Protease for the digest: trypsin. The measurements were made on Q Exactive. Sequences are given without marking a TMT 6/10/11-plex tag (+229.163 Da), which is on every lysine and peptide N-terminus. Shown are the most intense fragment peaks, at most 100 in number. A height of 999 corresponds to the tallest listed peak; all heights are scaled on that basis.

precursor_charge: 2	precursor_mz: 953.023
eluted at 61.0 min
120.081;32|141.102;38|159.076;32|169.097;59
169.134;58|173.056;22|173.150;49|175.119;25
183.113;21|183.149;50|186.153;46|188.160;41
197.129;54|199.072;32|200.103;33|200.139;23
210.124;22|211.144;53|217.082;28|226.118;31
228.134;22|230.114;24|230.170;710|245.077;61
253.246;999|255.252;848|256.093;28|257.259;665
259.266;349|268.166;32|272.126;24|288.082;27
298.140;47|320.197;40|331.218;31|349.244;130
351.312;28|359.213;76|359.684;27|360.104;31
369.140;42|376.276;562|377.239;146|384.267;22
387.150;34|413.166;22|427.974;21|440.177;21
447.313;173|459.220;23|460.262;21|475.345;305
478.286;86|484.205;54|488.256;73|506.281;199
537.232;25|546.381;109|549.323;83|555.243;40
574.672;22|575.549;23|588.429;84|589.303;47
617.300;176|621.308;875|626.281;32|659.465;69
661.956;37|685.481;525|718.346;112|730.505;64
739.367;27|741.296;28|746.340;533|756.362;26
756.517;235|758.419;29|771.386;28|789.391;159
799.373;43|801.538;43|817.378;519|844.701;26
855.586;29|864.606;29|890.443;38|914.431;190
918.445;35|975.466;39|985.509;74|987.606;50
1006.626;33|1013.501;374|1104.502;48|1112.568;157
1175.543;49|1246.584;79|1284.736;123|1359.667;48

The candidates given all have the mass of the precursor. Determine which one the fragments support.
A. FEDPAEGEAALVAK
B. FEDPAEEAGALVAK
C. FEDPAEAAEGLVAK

Answer: A, FEDPAEGEAALVAK. Matched b and y fragment ions: 18 for A, 15 for B and 13 for C.

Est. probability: 99%
Peak identities: 120.081: F immonium | 230.170: intact tag | 272.126: int. EAA | 298.140: int. PAE | 349.244: a1 | 376.276: y1 | 377.239: b1 | 387.150: int. AEGE | 413.166: int. EDPA | 447.313: y2 | 478.286: a2 | 484.205: int. PAEGE | 506.281: b2 | 546.381: y3 | 555.243: int. PAEGEA | 621.308: b3 | 659.465: y4 | 730.505: y5 | 771.386: b5-H2O | 789.391: b5 | 801.538: y6 | 890.443: a6 | 918.445: b6 | 975.466: b7 | 987.606: y8 | 1104.502: b8 | 1175.543: b9 | 1246.584: b10 | 1284.736: y11 | 1359.667: b11